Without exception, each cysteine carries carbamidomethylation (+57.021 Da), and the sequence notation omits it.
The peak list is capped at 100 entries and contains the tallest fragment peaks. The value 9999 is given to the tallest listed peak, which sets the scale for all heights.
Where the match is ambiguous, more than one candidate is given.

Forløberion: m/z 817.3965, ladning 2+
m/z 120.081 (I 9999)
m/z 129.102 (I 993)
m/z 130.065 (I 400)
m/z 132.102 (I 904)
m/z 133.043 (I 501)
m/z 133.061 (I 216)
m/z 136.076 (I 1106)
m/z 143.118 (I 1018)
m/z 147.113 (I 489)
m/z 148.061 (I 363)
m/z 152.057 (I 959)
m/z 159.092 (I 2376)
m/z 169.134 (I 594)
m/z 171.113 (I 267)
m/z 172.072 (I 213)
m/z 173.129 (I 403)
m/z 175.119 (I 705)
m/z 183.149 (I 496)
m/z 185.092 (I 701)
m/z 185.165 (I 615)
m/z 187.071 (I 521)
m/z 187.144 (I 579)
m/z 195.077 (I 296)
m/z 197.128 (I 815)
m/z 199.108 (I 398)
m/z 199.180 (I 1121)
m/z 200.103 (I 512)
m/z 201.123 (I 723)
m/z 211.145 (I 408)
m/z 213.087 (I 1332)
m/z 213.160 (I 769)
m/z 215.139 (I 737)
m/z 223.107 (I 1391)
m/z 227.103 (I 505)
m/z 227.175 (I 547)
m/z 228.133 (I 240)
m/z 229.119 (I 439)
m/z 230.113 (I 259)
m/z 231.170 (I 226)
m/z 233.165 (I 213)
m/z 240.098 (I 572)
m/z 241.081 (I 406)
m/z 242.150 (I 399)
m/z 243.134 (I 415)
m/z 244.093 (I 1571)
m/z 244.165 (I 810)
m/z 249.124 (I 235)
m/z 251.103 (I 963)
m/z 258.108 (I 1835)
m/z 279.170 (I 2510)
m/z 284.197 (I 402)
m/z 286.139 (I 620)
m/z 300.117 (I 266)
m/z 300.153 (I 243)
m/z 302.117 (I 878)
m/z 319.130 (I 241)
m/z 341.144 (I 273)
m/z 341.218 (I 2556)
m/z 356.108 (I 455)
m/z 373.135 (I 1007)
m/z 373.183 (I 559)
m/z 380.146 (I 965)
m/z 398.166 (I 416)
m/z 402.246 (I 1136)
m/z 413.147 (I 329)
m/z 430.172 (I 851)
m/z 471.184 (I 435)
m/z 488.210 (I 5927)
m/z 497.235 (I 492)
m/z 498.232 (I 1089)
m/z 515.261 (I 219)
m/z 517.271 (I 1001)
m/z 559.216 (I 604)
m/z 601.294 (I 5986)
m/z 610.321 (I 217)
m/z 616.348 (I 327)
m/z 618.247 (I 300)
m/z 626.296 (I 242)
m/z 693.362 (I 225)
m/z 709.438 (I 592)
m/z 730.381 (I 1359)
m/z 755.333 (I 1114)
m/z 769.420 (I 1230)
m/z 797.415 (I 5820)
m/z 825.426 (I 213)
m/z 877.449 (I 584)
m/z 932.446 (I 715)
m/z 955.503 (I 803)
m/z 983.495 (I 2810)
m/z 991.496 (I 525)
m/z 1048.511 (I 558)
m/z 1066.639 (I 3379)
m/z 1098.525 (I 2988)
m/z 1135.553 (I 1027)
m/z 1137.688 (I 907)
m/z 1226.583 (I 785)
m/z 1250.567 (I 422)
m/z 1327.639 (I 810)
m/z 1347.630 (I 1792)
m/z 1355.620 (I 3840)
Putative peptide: RTDDIPVWDQEFL - 99%
Precursor mass error: +0.0 ppm | Measured neutral mass: 1632.778 Da | Stretches of unproven order: R1-D3, P6-V7
Peak identities:
120.081,imm(F)
132.102,y1
159.092,imm(W)
169.134,internal-PV-CO
183.149,internal-IP-CO
197.128,internal-PV
201.123,internal-DI-CO
211.145,internal-IP
229.119,internal-DI
230.113,internal-QE-CO
240.098,internal-QE-H2O
244.093,internal-DQ
258.108,internal-QE
279.170,y2
373.135,internal-DQE
373.183,b3
430.172,internal-WDQ
471.184,b4-NH3
488.210,b4
498.232,internal-PVWD
559.216,internal-WDQE
601.294,b5
626.296,internal-PVWDQ
755.333,internal-PVWDQE
769.420,a7
797.415,b7
955.503,a8
983.495,b8
1098.525,b9
1226.583,b10
1355.620,b11

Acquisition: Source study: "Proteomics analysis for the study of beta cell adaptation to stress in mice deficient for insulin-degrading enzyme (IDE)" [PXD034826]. Origin (species): Mus musculus. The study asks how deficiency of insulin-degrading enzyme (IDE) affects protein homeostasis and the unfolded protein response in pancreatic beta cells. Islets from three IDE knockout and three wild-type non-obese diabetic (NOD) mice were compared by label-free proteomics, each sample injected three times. Sample details: strain: NOD; material: pancreatic islets. Proteins were subjected to digestion with trypsin. The measurements were made on timsTOF. Multiply charged fragments may be listed at their singly charged m/z, since the data were charge-deconvoluted.